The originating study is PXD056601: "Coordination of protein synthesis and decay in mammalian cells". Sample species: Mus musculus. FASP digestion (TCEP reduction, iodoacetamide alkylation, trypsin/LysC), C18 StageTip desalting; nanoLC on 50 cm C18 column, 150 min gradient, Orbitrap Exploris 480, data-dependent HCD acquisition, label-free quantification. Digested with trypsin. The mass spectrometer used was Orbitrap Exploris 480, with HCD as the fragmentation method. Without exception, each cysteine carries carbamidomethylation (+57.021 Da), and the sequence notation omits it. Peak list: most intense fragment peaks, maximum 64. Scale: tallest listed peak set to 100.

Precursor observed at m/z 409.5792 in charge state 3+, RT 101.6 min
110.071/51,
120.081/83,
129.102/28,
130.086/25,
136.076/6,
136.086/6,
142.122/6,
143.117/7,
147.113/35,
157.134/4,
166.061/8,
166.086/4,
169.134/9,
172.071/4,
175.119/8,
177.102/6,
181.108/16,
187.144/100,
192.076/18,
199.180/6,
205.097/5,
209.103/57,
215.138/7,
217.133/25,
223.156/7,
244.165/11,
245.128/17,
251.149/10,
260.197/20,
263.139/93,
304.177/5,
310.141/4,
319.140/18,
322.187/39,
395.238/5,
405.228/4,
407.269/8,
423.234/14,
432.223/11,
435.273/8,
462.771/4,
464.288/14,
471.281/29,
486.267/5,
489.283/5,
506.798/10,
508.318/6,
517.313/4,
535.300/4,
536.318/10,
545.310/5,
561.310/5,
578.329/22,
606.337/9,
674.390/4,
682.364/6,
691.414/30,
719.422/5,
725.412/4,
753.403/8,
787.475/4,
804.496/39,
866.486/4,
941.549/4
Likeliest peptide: TLAHLINGFIK (confidence 99%)
Mass error: -2.1 ppm
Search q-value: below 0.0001
From protein: VPS35 endosomal protein-sorting factor-like (Vps35l, Q8BWQ6)
Protein positions: 632-642
Protein's organism: Mus musculus
Neutral mass: 1225.716 Da
Residues the ladder does not order: T1-L2
Peak annotations: immonium H 110.071 | immonium F 120.081 | y1-H2O 129.102 | y1-NH3 130.086 | y1 147.113 | int NG 172.071 | int GF-CO 177.102 | int AH-CO 181.108 | a2 187.144 | int GF 205.097 | int AH 209.103 | b2 215.138 | int HL-CO 223.156 | int HL 251.149 | y2 260.197 | int NGF 319.140 | int LAH 322.187 | a4 395.238 | b4-H2O 405.228 | y3 407.269 | b4 423.234 | int INGF 432.223 | int LAHL 435.273 | y8-NH3++ 462.771 | y4 464.288 | y8++ 471.281 | y9++ 506.798 | b5 536.318 | y5 578.329 | y6-NH3 674.390 | y6 691.414 | y7-NH3 787.475 | y7 804.496 | y8 941.549